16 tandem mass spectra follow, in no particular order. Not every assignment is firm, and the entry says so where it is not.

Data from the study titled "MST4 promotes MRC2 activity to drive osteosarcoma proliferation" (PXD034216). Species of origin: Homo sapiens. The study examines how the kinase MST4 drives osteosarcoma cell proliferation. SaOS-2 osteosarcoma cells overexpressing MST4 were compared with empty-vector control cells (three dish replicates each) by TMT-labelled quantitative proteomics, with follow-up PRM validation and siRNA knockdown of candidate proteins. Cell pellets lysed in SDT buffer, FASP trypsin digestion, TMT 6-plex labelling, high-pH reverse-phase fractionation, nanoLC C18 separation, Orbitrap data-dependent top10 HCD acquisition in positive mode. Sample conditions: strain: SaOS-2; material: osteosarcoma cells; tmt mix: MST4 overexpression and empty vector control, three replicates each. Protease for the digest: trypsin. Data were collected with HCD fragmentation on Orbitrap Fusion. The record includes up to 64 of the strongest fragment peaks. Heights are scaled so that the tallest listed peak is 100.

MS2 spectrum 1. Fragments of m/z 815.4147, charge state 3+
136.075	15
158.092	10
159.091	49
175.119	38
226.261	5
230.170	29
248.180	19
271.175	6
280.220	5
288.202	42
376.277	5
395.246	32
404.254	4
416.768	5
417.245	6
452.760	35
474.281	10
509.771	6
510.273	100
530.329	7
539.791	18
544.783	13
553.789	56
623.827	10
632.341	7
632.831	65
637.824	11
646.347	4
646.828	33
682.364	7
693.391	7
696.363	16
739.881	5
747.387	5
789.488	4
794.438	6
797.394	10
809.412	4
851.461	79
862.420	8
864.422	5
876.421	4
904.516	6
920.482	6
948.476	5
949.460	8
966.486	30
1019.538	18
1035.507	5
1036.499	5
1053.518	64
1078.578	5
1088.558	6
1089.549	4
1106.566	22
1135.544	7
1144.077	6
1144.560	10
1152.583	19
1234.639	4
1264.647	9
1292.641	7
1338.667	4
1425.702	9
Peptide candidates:
1) (tmt)-K(tmt)SDDDSWVSN(deam)GTYLELR: 0.99
Mods: a TMT 6/10/11-plex tag on the N-terminus, a TMT 6/10/11-plex tag on K1 and deamidation on N10
Bond coverage: 14 of 16
Ion assignments: b5++ = 510.27, y7+ = 851.46, y9+ = 1053.52, b6++ = 553.79, imm W = 159.09, y2+ = 288.20, y1+ = 175.12, b4++ = 452.76, b7++ = 646.83, b3++ = 395.25, y8+ = 966.49, tag ion = 230.17, b6+ = 1106.57, y10+ = 1152.58, b5+ = 1019.54, b8++ = 696.36, imm Y = 136.08, b6-H2O++ = 544.78, b7-H2O++ = 637.82, b10++ = 797.39, y1-NH3+ = 158.09, a7+ = 1264.65, y12+ = 1425.70, y8-NH3+ = 949.46, y5+ = 693.39, y4+ = 530.33, b7+ = 1292.64, b4+ = 904.52, y3+ = 417.25, b6-H2O+ = 1088.56, y6+ = 794.44, y2-NH3+ = 271.18, y9-NH3+ = 1036.50, b9++ = 739.88, y8-H2O+ = 948.48, y9-H2O+ = 1035.51, a6+ = 1078.58, b3+ = 789.49, b6-NH3+ = 1089.55, prec-H2O+++ = 809.41, y11+ = 1338.67, b12++ = 876.42

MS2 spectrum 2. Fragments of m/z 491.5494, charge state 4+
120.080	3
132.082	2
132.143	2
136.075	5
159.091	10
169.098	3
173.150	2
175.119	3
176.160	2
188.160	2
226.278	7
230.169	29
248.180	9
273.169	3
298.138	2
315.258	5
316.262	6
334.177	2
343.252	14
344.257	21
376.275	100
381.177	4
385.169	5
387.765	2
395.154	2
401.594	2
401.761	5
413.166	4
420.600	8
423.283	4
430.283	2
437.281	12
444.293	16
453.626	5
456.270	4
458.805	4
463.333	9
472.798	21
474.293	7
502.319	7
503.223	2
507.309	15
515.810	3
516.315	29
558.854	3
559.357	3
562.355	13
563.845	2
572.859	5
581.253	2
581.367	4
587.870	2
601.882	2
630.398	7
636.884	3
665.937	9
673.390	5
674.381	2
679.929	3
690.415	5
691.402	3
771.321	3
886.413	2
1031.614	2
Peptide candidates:
1) (tmt)-K(tmt)NTAASLQQWK(tmt) with an M+1 precursor: 0.99
Mods: a TMT 6/10/11-plex tag on the N-terminus, a TMT 6/10/11-plex tag on K1 and a TMT 6/10/11-plex tag on K11
Bond coverage: 8 of 10
Ion assignments: y1+ = 376.28, tag ion = 230.17, b6++ = 516.32, b5++ = 472.80, b6-H2O++ = 507.31, y2+ = 562.36, b4++ = 437.28, imm W = 159.09, b3++ = 401.76, y3+ = 690.42, b7++ = 572.86, y3-NH3+ = 673.39, b8++ = 636.88, y2-NH3++ = 273.17, b6+ = 1031.61, b7-H2O++ = 563.85

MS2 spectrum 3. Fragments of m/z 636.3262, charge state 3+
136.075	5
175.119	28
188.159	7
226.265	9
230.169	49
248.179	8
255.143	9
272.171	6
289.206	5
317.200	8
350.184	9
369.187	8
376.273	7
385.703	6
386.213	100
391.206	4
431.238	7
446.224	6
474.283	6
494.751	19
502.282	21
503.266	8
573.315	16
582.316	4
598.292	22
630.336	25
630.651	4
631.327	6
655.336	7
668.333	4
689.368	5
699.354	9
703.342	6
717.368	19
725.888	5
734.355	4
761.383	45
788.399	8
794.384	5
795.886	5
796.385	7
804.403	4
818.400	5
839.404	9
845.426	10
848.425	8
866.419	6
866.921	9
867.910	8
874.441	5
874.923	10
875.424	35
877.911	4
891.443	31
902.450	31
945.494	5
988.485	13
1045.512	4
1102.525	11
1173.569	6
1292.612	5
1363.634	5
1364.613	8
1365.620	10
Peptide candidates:
1) (tmt)-SGGAAGSAGGPPGRPN(deam)GGPR: 0.99
Mods: a TMT 6/10/11-plex tag on the N-terminus and deamidation on N16
Bond coverage: 13 of 19
Ion assignments: y4+ = 386.21, tag ion = 230.17, b16++ = 761.38, y9-NH3+ = 891.44, b10+ = 902.45, y1+ = 175.12, b6+ = 630.34, y6+ = 598.29, b4+ = 502.28, y10-NH3++ = 494.75, b7+ = 717.37, b5+ = 573.32, y10-NH3+ = 988.49, y12-NH3+ = 1102.53, b9+ = 845.43, b7-H2O+ = 699.35, y2-NH3+ = 255.14, b19++ = 866.92, b8+ = 788.40, b1+ = 317.20, y10++ = 503.27, y4-NH3+ = 369.19, y19++ isotope = 796.39, b14++ = 655.34, b3+ = 431.24, y2+ = 272.17, y13-NH3+ = 1173.57, a4+ = 474.28, y16++ = 703.34, y9-NH3++ = 446.22, y8-NH3+ = 794.38, y19++ = 795.89, b18++ = 818.40, a1+ = 289.21, prec-NH3+++ = 630.65, y11-NH3+ = 1045.51

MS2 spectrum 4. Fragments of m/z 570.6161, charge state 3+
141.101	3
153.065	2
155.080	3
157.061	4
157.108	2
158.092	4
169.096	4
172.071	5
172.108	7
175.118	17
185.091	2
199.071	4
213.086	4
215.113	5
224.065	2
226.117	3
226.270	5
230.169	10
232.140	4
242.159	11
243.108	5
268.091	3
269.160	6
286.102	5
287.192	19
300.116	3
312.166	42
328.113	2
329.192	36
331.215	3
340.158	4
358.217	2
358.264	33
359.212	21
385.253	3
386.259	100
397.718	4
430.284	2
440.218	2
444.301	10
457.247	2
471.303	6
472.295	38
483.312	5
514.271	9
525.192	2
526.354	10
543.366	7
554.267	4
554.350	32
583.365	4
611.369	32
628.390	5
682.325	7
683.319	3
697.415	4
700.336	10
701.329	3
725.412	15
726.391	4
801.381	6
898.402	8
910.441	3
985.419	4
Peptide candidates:
1) (tmt)-GVPAGNS(-h2o)DTEGGQPGR: 0.60
2) (tmt)-GVPAGNSD(-h2o)TEGGQPGR: 0.25
Positional isomers that this scan does not fully resolve.
Ion assignments for the first candidate: b2+ = 386.26, y3-NH3+ = 312.17, y3+ = 329.19, a2+ = 358.26, b5+ = 611.37, b4+ = 554.35, b1+ = 287.19, y1+ = 175.12, b6+ = 725.41, a4+ = 526.35, tag ion = 230.17, y7+ = 700.34, y5+ = 514.27, y9-H2O+ = 898.40, y7-H2O+ = 682.33, y8+ = 801.38, internal AGN = 243.11, internal GN = 172.07, internal S(-h2o)DT = 286.10, y2-NH3+ = 215.11, b3+ = 483.31, y1-NH3+ = 158.09, a6+ = 697.42, internal PA = 169.10, y2+ = 232.14, y6-NH3+ = 554.27, internal PAGN = 340.16, internal PG = 155.08, internal PA-CO = 141.10, internal S(-h2o)DT-H2O = 268.09, internal QP = 226.12, y4+ = 457.25, y4-NH3+ = 440.22, y1-H2O+ = 157.11

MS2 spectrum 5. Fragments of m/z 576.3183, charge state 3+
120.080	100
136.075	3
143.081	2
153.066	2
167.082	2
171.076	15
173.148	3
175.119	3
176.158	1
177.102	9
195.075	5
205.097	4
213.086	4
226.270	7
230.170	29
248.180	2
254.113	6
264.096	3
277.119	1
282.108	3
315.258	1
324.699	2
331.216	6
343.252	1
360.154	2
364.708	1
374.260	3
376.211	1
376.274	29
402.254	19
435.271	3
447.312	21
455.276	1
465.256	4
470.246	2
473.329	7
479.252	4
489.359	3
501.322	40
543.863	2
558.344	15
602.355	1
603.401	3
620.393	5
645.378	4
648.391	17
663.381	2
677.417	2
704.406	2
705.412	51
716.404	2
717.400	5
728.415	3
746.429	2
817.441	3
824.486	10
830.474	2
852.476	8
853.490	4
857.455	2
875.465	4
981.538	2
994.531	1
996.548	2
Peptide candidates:
1) (tmt)-TAVFGFET(-h2o)SEAK(tmt): 0.55
2) (tmt)-TAVFGFETSE(-h2o)AK(tmt): 0.20
3) (tmt)-TAVFGFETS(-h2o)EAK(tmt): 0.15
Positional isomers that this scan does not fully resolve.
Ion assignments for the first candidate: imm F = 120.08, b5+ = 705.41, b3+ = 501.32, y1+ = 376.27, tag ion = 230.17, y2+ = 447.31, b2+ = 402.25, b4+ = 648.39, internal T(-h2o)S = 171.08, y3-H2O+ = 558.34, a6+ = 824.49, internal FG-CO = 177.10, b6+ = 852.48, a3+ = 473.33, b1+ = 331.22, internal ET(-h2o)-H2O = 195.08, a4+ = 620.39, internal ET(-h2o) = 213.09, internal FG = 205.10, y4-H2O+ = 645.38, y6+ = 875.47, a2+ = 374.26, y5-H2O+ = 728.42, y6-H2O+ = 857.46, internal T(-h2o)S-CO = 143.08, y4+ = 663.38, internal FET(-h2o) = 360.15, internal T(-h2o)S-H2O = 153.07, a5+ = 677.42, y5+ = 746.43, internal FE = 277.12, y5-H2O++ = 364.71

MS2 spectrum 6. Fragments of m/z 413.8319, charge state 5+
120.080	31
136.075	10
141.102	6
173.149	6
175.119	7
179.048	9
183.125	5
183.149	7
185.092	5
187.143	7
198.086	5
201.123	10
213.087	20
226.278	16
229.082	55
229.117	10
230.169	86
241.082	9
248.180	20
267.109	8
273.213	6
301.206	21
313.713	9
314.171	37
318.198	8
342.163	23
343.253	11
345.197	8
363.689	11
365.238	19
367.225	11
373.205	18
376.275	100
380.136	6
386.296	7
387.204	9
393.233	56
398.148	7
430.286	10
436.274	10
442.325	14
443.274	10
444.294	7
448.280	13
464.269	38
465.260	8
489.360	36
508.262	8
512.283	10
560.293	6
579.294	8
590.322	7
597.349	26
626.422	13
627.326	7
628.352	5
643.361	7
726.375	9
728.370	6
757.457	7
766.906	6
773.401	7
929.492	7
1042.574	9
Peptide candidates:
1) (tmt)-YAPT(-h2o)EVGLHEMHIK(tmt): 0.70
2) (tmt)-YAPTE(-h2o)VGLHEMHIK(tmt): 0.15
Positional isomers that this scan does not fully resolve.
Ion assignments for the first candidate: y1+ = 376.28, tag ion = 230.17, b1+ = 393.23, b2+ = 464.27, y2+ = 489.36, a1+ = 365.24, y3+ = 626.42, imm Y = 136.08, a2+ = 436.27, y6++ = 512.28, b8+ = 1042.57, y3++ = 313.71, y4+ = 757.46, b7+ = 929.49, b9++ = 590.32, b5+ = 773.40, internal HEM = 398.15, internal HEM-H2O = 380.14

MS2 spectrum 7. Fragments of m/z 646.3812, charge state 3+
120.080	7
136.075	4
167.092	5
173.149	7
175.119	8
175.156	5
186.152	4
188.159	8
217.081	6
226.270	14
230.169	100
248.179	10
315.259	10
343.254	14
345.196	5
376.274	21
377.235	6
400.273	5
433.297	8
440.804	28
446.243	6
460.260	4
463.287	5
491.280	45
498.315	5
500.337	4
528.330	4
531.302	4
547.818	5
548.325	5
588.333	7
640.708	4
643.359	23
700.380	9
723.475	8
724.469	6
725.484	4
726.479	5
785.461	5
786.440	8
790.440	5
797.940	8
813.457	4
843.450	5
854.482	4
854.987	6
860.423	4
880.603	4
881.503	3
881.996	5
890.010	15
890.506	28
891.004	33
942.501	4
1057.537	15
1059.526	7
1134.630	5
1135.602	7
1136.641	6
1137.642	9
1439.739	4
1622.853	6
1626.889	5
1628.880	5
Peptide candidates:
1) (tmt)-LGQN(deam)GIEDFK(tmt)K(tmt): 0.99
Mods: a TMT 6/10/11-plex tag on the N-terminus, deamidation on N4, a TMT 6/10/11-plex tag on K10 and a TMT 6/10/11-plex tag on K11
Bond coverage: 9 of 10
Ion assignments: tag ion = 230.17, y3++ = 440.80, b4+ = 643.36, y1+ = 376.27, b8+ = 1057.54, b1+ = 343.25, a1+ = 315.26, b5+ = 700.38, y10++ = 797.94, imm F = 120.08, y4++ = 498.32, b2+ = 400.27, y3+ = 880.60, b7+ = 942.50, b6+ = 813.46, prec-NH3+++ = 640.71, b3+ = 528.33, a3+ = 500.34

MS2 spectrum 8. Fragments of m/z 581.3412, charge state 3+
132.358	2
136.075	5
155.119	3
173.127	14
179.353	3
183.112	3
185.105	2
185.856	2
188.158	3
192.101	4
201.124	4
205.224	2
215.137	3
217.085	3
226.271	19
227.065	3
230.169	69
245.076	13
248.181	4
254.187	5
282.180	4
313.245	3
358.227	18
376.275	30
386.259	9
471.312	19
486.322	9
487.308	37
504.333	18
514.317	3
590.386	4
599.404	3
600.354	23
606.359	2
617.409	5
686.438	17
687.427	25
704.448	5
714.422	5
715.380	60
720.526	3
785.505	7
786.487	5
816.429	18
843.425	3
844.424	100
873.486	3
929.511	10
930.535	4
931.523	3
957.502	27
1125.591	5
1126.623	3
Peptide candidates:
1) (tmt)-QLEDELVS(-h2o)LQK(tmt): 0.85
Mods: a TMT 6/10/11-plex tag on the N-terminus, dehydration on S8 and a TMT 6/10/11-plex tag on K11
Bond coverage: 10 of 10
Ion assignments: b5+ = 844.42, tag ion = 230.17, b4+ = 715.38, y2-NH3+ = 487.31, y1+ = 376.28, b6+ = 957.50, b3+ = 600.35, b2+ = 471.31, y2+ = 504.33, b1+ = 358.23, a5+ = 816.43, y4+ = 686.44, internal ED = 245.08, a6+ = 929.51, y2-H2O+ = 486.32, y5+ = 785.51, b8+ = 1125.59, internal LVS(-h2o) = 282.18, y3-H2O+ = 599.40, internal ED-H2O = 227.07, y7++ = 514.32, internal S(-h2o)L = 183.11, internal S(-h2o)L-CO = 155.12

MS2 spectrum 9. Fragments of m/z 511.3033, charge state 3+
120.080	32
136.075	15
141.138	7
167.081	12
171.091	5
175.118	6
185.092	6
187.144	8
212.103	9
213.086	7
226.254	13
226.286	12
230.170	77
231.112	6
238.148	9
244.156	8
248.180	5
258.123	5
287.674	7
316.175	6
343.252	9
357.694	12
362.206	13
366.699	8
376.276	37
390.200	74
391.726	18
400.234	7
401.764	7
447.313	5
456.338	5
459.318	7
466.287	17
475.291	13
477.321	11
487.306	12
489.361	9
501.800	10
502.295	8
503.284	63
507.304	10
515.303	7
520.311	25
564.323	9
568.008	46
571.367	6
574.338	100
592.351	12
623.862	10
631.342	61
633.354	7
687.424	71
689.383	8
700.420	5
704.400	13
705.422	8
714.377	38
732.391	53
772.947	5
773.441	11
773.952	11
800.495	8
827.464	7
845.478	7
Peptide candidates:
1) (tmt)-C(cam)LQTLLD(-h2o)TK(tmt): 0.55
2) (tmt)-C(cam)LQTLLDT(-h2o)K(tmt): 0.30
Positional isomers that this scan does not fully resolve.
Ion assignments for the first candidate: y3+ = 574.34, tag ion = 230.17, b1+ = 390.20, y4+ = 687.42, b2+ = 503.28, b3+ = 631.34, b4+ = 732.39, b4-H2O+ = 714.38, y1+ = 376.28, a1+ = 362.21, a2+ = 475.29, a4+ = 704.40, y2+ = 477.32, y2-H2O+ = 459.32, b5-H2O+ = 827.46, y3++ = 287.67, b5+ = 845.48, y7++ = 515.30

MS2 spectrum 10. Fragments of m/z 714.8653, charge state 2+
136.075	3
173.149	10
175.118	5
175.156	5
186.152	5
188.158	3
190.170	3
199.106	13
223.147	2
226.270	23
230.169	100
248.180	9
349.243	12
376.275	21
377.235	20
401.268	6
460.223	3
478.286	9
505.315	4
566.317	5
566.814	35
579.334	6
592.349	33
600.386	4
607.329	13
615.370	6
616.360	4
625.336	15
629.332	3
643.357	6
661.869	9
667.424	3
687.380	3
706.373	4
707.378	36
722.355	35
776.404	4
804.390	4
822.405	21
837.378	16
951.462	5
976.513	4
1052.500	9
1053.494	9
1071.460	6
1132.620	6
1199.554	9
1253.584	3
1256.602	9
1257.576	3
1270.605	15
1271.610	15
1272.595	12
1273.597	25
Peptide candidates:
1) (tmt)-FTEN(deam)DSEK(tmt): 0.99
Mods: a TMT 6/10/11-plex tag on the N-terminus, deamidation on N4 and a TMT 6/10/11-plex tag on K8
Bond coverage: 7 of 7
Ion assignments: tag ion = 230.17, y4+ = 707.38, b4+ = 722.36, y3+ = 592.35, y1+ = 376.28, y5+ = 822.41, b1+ = 377.24, b5+ = 837.38, b3+ = 607.33, a1+ = 349.24, b2+ = 478.29, y7+ = 1052.50, a3+ = 579.33, y2+ = 505.32, y5-H2O+ = 804.39

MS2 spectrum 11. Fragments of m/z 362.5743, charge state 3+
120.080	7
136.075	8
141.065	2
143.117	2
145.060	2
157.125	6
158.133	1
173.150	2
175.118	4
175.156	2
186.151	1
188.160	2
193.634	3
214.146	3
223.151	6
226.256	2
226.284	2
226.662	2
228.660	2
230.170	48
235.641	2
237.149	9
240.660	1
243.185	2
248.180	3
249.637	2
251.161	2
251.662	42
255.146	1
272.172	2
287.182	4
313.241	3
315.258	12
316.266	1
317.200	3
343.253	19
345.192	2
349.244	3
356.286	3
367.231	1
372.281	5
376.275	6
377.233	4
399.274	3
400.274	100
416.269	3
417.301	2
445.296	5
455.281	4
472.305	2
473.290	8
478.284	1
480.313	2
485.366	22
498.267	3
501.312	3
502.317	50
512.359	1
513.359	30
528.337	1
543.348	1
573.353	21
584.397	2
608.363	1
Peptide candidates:
1) (tmt)-IGIAGS(-h2o)K(tmt): 0.75
2) (tmt)-LGLAGS(-h2o)K(tmt): 0.15
Leucine and isoleucine cannot be told apart here.
Ion assignments for the first candidate: b2+ = 400.27, y3+ = 502.32, tag ion = 230.17, y3++ = 251.66, b3+ = 513.36, a3+ = 485.37, y4+ = 573.35, b1+ = 343.25, a1+ = 315.26, y1+ = 376.28, y2++ = 223.15, a2+ = 372.28, y2+ = 445.30, y4++ = 287.18, y2-H2O++ = 214.15, b4+ = 584.40

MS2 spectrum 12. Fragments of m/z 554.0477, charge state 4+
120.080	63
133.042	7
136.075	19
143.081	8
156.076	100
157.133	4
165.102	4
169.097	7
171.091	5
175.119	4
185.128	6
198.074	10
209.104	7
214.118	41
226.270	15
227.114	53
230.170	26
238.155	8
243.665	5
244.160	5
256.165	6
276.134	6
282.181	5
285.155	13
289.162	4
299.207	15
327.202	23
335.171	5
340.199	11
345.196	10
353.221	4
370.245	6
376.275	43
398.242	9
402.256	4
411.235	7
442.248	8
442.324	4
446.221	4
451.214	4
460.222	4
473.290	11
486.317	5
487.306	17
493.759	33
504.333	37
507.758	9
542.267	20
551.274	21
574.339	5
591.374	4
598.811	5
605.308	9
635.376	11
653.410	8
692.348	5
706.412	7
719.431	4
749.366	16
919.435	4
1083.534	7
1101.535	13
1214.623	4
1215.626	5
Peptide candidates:
1) (tmt)-DPYSGST(-h2o)ISLFQAMQK(tmt): 0.50
2) (tmt)-DPYSGS(-h2o)TISLFQAMQK(tmt): 0.40
Positional isomers that this scan does not fully resolve.
Ion assignments for the first candidate: imm F = 120.08, y1+ = 376.28, y2+ = 504.33, tag ion = 230.17, imm Y = 136.08, y2-NH3+ = 487.31, b5+ = 749.37, b9-H2O+ = 1101.54, y3+ = 635.38, b1+ = 345.20, b3+ = 605.31, b2+ = 442.25, y4+ = 706.41, y2-NH3++ = 244.16, b4+ = 692.35, b10-H2O+ isotope = 1215.63, b7+ = 919.44, b10-H2O+ = 1214.62

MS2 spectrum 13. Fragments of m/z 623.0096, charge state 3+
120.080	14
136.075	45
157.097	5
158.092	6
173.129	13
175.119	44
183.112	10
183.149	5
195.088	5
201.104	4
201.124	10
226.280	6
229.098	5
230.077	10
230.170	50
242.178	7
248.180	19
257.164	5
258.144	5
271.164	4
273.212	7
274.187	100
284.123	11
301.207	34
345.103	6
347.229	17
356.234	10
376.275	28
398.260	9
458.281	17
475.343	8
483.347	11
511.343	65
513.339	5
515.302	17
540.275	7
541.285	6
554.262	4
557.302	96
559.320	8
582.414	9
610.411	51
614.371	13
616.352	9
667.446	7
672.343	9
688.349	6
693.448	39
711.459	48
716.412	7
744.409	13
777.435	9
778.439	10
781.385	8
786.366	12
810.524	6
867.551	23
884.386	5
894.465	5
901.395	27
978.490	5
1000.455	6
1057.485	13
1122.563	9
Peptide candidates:
1) (tmt)-APIVTVGVN(deam)NDPADVR: 0.95
Mods: a TMT 6/10/11-plex tag on the N-terminus and deamidation on N9
Bond coverage: 12 of 15
Ion assignments: y2+ = 274.19, y5+ = 557.30, b3+ = 511.34, b4+ = 610.41, tag ion = 230.17, b5+ = 711.46, y1+ = 175.12, b5-H2O+ = 693.45, b1+ = 301.21, y8+ = 901.40, b7+ = 867.55, y10+ = 1057.49, internal VT-CO = 173.13, y7+ = 786.37, internal DPA = 284.12, a3+ = 483.35, internal N(deam)N = 230.08, internal VT = 201.12, internal VT-H2O = 183.11, a4+ = 582.41, b2+ = 398.26, a1+ = 273.21, y5-NH3+ = 540.28, b6+ = 810.52, y1-NH3+ = 158.09, y9+ = 1000.46, internal N(deam)ND = 345.10, internal TVG = 258.14, y2-NH3+ = 257.16, internal VG = 157.10, y8-NH3+ = 884.39

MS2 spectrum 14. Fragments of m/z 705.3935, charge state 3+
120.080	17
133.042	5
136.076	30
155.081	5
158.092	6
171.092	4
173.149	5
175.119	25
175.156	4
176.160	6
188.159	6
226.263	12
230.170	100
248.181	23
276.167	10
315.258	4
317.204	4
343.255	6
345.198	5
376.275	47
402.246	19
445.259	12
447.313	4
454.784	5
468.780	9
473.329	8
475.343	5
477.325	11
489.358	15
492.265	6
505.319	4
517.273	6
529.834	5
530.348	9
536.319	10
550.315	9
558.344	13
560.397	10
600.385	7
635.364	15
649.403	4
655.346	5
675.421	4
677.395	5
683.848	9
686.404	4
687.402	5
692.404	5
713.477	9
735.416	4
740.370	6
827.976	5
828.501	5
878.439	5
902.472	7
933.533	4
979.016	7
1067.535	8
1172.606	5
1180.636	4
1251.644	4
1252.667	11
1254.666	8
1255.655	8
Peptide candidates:
1) (tmt)-DK(tmt)FSYIGLSQN(deam)NLR: 0.98
Mods: a TMT 6/10/11-plex tag on the N-terminus, a TMT 6/10/11-plex tag on K2 and deamidation on N11
Bond coverage: 9 of 13
Ion assignments: tag ion = 230.17, imm Y = 136.08, y1+ = 175.12, y3+ = 402.25, imm F = 120.08, b7++ = 635.36, b4++ = 468.78, b5++ = 550.32, y8+ = 902.47, y4+ = 517.27, y1-NH3+ = 158.09, b1+ = 345.20, a1+ = 317.20, b9++ = 735.42

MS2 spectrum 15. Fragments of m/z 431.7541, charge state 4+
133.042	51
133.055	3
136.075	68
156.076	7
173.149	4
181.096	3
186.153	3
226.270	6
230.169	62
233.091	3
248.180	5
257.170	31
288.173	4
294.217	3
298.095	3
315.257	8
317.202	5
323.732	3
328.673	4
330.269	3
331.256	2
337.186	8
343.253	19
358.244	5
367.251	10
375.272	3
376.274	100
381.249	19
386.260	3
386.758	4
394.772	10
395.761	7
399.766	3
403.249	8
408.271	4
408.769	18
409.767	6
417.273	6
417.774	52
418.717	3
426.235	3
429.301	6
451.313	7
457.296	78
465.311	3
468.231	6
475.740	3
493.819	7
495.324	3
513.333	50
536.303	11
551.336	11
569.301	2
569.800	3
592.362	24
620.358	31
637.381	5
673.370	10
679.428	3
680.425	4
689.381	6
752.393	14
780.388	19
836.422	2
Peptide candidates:
1) (tmt)-K(tmt)QTIGN(deam)SC(cam)K(tmt): 0.98
Mods: a TMT 6/10/11-plex tag on the N-terminus, a TMT 6/10/11-plex tag on K1, deamidation on N6, carbamidomethylation on C8 and a TMT 6/10/11-plex tag on K9
Bond coverage: 8 of 8
Ion assignments: y1+ = 376.27, tag ion = 230.17, imm C(cam) = 133.04, b3++ = 408.77, y2+ = 536.30, b6++ = 551.34, b5++ = 493.82, b2++ = 358.24, b4++ = 465.31, b3-H2O++ = 399.77, b1++ = 294.22

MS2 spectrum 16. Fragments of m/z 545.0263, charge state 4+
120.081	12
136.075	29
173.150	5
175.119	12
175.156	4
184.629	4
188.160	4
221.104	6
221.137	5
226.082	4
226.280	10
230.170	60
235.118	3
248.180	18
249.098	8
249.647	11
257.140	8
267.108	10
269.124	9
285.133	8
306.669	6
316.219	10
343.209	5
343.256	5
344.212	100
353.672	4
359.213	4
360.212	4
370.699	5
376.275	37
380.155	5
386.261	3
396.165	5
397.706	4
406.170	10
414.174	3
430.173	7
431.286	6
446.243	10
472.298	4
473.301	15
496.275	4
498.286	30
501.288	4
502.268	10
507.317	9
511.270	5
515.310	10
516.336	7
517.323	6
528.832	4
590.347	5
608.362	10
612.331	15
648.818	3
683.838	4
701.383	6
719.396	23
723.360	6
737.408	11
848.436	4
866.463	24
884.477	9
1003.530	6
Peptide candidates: unidentified